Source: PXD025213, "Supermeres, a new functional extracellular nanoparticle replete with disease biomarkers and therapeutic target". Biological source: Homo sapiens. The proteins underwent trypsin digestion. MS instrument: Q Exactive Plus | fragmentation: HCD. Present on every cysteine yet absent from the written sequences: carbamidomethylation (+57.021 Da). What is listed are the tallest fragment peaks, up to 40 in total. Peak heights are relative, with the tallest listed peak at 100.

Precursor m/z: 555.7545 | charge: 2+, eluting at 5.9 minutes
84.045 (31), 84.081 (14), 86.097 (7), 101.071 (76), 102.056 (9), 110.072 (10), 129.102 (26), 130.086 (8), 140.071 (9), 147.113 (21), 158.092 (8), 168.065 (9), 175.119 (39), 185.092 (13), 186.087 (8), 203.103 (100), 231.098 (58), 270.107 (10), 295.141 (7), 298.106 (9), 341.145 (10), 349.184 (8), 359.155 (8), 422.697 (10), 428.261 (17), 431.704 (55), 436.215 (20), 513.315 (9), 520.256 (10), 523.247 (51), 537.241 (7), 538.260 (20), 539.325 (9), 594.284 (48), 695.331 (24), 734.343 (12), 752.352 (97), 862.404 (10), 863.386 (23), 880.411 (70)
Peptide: TEQGTASSSSR
Certainty: secure
Molecular formula: C41H71N15O21
Calculated mass: 1109.4949 Da
Cleavages seen: 8 of 10
From protein: Isoform 2 of Extracellular matrix organizing protein FRAS1 (FRAS1, Q86XX4-2)
Organism: Homo sapiens
Residues the ladder does not order: T1-E2
Fragment annotation: 203.103: a(2) | 752.352: y(8) | 101.071: immonium Q | 880.411: y(9) | 231.098: b(2) | 431.704: y(9)-H2O^2+ | 523.247: y(5) | 594.284: y(6) | 175.119: y(1) | 84.045: immonium E-H2O | 695.331: y(7) | 863.386: y(9)-NH3 | 436.215: y(4) | 734.343: y(8)-H2O | 862.404: y(9)-H2O | 341.145: b(3)-H2O | 102.056: immonium E | 359.155: b(3) | 186.087: int QG | 349.184: y(3) | 158.092: y(1)-NH3